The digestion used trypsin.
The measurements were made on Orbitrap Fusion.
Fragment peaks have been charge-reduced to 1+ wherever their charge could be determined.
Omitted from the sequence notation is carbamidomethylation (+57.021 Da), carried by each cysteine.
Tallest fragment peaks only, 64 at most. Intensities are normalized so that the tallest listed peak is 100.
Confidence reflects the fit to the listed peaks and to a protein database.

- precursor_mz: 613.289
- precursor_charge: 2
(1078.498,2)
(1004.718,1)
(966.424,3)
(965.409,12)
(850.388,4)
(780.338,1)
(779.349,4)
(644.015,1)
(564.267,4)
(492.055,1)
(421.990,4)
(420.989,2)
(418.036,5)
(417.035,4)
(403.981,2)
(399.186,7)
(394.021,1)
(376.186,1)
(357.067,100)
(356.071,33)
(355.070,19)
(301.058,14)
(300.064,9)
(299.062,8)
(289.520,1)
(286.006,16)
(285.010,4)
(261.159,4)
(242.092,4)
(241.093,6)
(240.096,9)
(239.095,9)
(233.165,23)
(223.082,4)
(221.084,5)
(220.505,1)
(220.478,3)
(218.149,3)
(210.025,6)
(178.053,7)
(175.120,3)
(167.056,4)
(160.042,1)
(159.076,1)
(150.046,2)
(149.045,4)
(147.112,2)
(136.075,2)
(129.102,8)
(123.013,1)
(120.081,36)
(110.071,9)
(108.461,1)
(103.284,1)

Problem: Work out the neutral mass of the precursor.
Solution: Mass (neutral) 1224.563 Da, computed as (m/z − 1.00728) × 2.

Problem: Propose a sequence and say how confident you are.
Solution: FLDASQSNTDK (high)

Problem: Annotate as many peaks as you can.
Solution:
imm F 120.081
y1-H2O 129.102
y1 147.112
a2 233.165
b2 261.159
b3 376.186
y5 564.267
y7 779.349
y8 850.388
y9 965.409
y10 1078.498

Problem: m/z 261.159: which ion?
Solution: Peak at m/z 261.159, assigned b2: the first 2 residues (FL), charge 1+.

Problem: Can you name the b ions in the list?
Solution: b2 and b3.

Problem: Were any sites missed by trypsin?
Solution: There are none.

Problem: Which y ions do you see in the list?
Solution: y1, y5, y7, y8, y9 and y10.